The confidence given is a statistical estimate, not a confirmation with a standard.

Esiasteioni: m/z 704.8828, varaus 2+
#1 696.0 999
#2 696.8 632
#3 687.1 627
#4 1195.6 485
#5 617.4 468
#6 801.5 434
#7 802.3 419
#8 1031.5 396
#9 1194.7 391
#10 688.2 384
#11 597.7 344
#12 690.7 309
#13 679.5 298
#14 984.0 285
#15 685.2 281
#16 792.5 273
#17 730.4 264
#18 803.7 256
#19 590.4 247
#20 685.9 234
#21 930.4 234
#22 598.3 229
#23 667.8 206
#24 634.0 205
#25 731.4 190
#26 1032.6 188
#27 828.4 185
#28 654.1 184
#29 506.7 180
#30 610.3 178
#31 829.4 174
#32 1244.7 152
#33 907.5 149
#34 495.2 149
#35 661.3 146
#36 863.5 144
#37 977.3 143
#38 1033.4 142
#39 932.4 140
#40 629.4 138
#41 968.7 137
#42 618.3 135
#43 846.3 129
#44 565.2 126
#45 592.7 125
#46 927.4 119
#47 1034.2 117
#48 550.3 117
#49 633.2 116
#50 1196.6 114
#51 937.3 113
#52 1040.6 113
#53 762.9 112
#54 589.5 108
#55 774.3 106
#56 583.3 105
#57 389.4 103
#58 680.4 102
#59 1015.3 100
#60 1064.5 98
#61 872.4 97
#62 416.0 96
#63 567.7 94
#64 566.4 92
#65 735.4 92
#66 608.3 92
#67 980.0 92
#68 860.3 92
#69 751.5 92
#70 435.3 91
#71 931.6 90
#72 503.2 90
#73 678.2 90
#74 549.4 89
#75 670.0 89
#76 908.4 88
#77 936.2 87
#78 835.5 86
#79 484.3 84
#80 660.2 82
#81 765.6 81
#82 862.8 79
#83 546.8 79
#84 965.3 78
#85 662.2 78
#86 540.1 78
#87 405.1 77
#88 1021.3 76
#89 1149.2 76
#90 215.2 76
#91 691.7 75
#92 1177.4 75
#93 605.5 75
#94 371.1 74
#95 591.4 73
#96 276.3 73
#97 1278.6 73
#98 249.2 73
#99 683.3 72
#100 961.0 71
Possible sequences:
#1 ITYTEAIDILEK, probability 0.99
Mods: none; Molecular formula: C64H105N13O22; Explained intensity: 32%; Bonds covered: 9 of 11; Source protein: asparagine--tRNA ligase (KP509_03G038800, A0A8T2V370); Position in protein: 439-450; Organism: Ceratopteris richardii; Observed mass: 1407.751 Da; Stretches of unproven order: I1-T2, E11-K12
Peak identities: 276.3 y2 +EK, 389.4 y3 +L, 617.4 y5 +DI, 730.4 y6 +I, 801.5 y7 +A, 930.4 y8 +E, 1031.5 y9 +T, 1194.7 y10 +Y, 597.7 y10++, 215.2 b2 +IT, 608.3 b5 +YTE, 792.5 b7 +AI, 907.5 b8 +D, 371.1 y3-H2O, 484.3 y4-H2O, 1278.6 y11-NH3, 661.3 b6-H2O, 774.3 b7-H2O, 1244.7 b11-H2O, 696.0 parent-H2O++, 618.3 y5 isotope, 662.2 b6-H2O isotope, 908.4 b8 isotope, 931.6 y8 isotope, 1032.6 y9 isotope

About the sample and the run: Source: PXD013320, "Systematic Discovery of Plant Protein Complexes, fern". The sample was prepared from Ceratopteris richardii. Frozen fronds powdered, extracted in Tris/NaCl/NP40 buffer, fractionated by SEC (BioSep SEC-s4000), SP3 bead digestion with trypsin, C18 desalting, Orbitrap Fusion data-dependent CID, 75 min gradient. The sample: run type: fraction series; material: frond extract; extract: native extract, size exclusion chromatography. The proteins were cleaved with trypsin. Measured on Orbitrap Fusion. Fragment masses are of low resolution, good to about 0.5 m/z.